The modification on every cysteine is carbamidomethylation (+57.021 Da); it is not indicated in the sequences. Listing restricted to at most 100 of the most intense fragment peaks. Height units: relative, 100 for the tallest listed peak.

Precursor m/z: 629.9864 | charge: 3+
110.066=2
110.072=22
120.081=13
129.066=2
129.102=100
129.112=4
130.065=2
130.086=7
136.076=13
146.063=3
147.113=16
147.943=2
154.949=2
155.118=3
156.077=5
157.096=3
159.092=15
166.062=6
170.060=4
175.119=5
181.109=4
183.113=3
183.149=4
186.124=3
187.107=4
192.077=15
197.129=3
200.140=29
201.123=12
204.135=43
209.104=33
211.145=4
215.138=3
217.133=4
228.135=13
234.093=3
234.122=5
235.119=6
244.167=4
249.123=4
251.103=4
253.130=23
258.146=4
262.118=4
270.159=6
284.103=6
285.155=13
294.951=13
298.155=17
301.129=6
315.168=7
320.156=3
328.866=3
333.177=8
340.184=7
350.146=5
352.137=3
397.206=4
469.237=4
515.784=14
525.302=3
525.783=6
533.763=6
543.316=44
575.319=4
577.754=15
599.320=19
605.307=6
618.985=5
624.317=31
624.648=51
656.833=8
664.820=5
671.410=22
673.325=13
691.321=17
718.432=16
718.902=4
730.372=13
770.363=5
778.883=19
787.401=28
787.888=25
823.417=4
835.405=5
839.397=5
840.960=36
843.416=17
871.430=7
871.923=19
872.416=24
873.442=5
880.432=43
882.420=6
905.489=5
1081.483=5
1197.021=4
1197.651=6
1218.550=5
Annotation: 147.113 y1 +K, 204.135 y2 +G, 333.177 y3 +E, 543.316 y5 +PL, 671.410 y6 +K, 525.783 y9^2+ +QNH, 1197.651 y10 +F, 599.320 y10^2+, 656.833 y11^2+ +D, 730.372 y12^2+ +F, 787.401 y13^2+ +N, 880.432 y14^2+ +W, 691.321 b5, 673.325 b10^2+, 871.430 b14^2+, 129.102 y1-H2O, 130.086 y1-NH3, 186.124 y2-H2O, 187.107 y2-NH3, 315.168 y3-H2O, 525.302 y5-H2O, 905.489 y8-NH3, 778.883 y13-NH3^2+, 871.923 y14-NH3^2+, 298.155 b2-NH3, 664.820 b10-NH3^2+, 624.317 prec-NH3^3+, 183.149 internal PL-CO, 211.145 internal PL, 234.122 internal NF-CO, 262.118 internal NF, 301.129 internal WN, 340.184 internal PLE, 397.206 internal PLEG, 110.072 imm. H, 120.081 imm. F, 159.092 imm. W, 624.648 prec-NH3^3+ isotope
Ranked matches:
* KWNFDFQNHKPLEGK: secure
PTMs: none
Theoretical neutral mass: 1886.9428 Da
Precursor error: -2.9 ppm
Bond coverage: 11 of 14
Observed mass: 1886.937 Da

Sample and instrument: The sample was obtained from Homo sapiens. Enzyme: trypsin. Frag. method: HCD.